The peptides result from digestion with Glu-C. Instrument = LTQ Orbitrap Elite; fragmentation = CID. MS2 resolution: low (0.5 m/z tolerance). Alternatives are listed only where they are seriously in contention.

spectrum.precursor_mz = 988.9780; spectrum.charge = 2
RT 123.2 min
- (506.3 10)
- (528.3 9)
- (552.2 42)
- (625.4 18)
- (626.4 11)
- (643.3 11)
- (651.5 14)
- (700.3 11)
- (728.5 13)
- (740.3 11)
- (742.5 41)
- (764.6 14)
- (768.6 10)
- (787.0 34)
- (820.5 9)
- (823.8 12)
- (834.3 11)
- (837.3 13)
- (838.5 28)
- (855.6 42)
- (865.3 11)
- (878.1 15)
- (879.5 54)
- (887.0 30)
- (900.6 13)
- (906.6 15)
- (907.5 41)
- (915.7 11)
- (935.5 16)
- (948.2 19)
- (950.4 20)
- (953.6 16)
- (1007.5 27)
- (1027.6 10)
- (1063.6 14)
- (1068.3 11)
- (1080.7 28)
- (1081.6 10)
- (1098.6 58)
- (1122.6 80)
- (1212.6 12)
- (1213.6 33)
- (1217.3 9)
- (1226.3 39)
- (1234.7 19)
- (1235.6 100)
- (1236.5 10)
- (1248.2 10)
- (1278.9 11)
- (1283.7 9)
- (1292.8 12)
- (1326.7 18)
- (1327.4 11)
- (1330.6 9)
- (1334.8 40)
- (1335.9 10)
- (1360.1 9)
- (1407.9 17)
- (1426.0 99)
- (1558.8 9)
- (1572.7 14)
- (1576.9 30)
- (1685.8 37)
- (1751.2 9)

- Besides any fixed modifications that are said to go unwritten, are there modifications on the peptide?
  Yes. Modification entry: oxidation on M16.

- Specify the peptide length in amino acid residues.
  A total of 20 residues.

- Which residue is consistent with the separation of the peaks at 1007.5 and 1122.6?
  The difference is 115.1, which corresponds to aspartate (D), residue mass 115.0.

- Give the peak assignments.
  m/z 552.2: y5
m/z 651.5: y6
m/z 764.6: y7
m/z 879.5: y8
m/z 950.4: y9
m/z 1007.5: y10
m/z 1122.6: y11
m/z 1235.6: y12
m/z 1334.8: y13
m/z 1576.9: y16
m/z 643.3: b7
m/z 742.5: b8
m/z 855.6: b9
m/z 1027.6: b11
m/z 1098.6: b12
m/z 1213.6: b13
m/z 1326.7: b14
m/z 1426.0: b15
m/z 1572.7: b16
m/z 1685.8: b17
m/z 1558.8: y16-H2O
m/z 625.4: b7-H2O
m/z 838.5: b9-NH3
m/z 953.6: b10-NH3
m/z 1080.7: b12-H2O
m/z 1407.9: b15-H2O
m/z 1081.6: b12-H2O 13C
m/z 1236.5: y12 13C
m/z 1335.9: y13 13C

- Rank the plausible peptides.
  VSDVGNAVLDGADLVM[+15.9949]LSGE
Match confidence: 0.99

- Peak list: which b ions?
  b7, b8, b9, b11, b12, b13, b14, b15, b16 and b17.

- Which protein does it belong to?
  Pyruvate kinase (pyk1, Q10208), residues 322 to 341.

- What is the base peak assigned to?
  You are looking at y12 at m/z 1235.6, which corresponds to the last 12 residues (LDGADLVMLSGE), charge 1+.